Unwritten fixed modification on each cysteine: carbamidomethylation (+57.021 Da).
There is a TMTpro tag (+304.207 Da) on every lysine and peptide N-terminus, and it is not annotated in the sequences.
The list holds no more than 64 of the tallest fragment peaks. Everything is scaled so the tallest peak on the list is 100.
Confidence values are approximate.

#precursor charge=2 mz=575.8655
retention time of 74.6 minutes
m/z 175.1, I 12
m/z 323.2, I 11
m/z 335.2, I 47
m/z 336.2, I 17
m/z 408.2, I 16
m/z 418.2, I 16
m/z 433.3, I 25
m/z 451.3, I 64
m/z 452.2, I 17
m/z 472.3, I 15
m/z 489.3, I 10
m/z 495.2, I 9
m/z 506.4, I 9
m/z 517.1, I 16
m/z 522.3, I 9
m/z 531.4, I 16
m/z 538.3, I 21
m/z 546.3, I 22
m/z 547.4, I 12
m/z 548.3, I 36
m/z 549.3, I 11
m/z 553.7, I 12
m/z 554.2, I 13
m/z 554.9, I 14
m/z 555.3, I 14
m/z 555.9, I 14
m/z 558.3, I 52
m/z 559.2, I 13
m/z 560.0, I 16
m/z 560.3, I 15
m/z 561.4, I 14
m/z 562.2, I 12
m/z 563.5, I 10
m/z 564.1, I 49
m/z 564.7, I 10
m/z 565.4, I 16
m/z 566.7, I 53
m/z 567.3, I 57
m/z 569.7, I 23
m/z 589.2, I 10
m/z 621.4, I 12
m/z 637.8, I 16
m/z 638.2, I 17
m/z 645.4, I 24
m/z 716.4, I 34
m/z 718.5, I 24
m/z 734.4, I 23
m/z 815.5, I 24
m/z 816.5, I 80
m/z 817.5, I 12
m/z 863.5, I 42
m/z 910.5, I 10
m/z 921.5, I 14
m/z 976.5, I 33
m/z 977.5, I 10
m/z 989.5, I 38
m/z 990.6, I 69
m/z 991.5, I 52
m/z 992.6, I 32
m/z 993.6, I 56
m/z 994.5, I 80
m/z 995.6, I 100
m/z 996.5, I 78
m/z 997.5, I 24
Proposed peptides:
1. QLVAFIR (98%)
Calculated monoisotopic mass: 1149.7195 Da
Error: -2.6 ppm
Explained intensity: 18%
Bonds covered: 6 of 6
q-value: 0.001
Protein match: DnaJ homolog subfamily C member 21 (DNAJC21, Q5F1R6)
Measured neutral mass: 1149.716 Da
Order taken from the database: none
Marked peaks: y1 (175.1), y4 (506.4), y6 (718.5), b1 (433.3), b2 (546.3), b3 (645.4), b4 (716.4), b5 (863.5), b6 (976.5), y3-NH3 (418.2), y4-NH3 (489.3), precursor-H2O++ (567.3), b6 iso1 (977.5)

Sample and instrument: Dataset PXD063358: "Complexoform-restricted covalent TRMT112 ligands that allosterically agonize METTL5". The origin of the sample is Homo sapiens. Experimental condition: strain: Ramos; material: cells; extract: streptavidin enrichment of probe-labelled proteins (protein-directed ABPP); method: TMT multiplex, MS3, Orbitrap; multiplexed conditions: DMSO or competitors FWG-1A, FWG-1B, FWG-2A, FWG-2B (50 µM, 3 h) followed by alkyne probes FWG-3A, FWG-3B, FWG-4A, FWG-4B (10 µM, 1 h); fraction: 10. For digestion, trypsin was used. Precursor fragmentation: CID. Expect fragment mass errors of up to 0.5 m/z.